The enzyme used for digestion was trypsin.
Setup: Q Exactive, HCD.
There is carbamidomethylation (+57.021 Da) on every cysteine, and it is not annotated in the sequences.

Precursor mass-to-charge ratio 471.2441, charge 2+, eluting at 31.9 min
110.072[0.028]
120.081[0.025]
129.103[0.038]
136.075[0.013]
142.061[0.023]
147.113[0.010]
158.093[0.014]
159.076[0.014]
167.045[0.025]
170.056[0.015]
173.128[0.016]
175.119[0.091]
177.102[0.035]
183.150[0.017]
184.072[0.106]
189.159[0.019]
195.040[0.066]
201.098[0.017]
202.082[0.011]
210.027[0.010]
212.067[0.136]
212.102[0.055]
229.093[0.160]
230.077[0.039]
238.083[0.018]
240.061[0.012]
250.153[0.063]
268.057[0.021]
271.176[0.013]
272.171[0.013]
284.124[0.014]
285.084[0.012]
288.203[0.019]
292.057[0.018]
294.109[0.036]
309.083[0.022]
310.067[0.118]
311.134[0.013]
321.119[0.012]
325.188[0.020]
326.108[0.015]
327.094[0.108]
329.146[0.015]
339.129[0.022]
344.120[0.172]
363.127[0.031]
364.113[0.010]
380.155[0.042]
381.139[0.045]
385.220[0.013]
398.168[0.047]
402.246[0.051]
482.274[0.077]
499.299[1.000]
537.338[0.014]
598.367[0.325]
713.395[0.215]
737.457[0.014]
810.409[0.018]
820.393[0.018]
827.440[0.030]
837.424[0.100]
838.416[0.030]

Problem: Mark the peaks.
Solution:
m/z 175.119: y1
m/z 288.203: y2
m/z 402.246: y3
m/z 499.299: y4
m/z 250.153: y4^2+
m/z 598.367: y5
m/z 713.395: y6
m/z 827.440: y7
m/z 229.093: b2
m/z 344.120: b3
m/z 158.093: y1-17
m/z 271.176: y2-17
m/z 385.220: y3-17
m/z 482.274: y4-17
m/z 810.409: y7-17
m/z 212.067: b2-17
m/z 326.108: b3-18
m/z 327.094: b3-17
m/z 201.098: a2
m/z 202.082: internal ND-28
m/z 212.102: internal PN
m/z 230.077: internal ND
m/z 325.188: internal PNI
m/z 329.146: internal NDV

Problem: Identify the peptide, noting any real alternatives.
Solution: NNDVPNIR
Posterior probability: 99%

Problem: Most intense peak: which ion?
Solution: For m/z 499.299, the assignment is y4: the last 4 residues (PNIR), charge 1+.

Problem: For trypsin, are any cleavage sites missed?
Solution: None.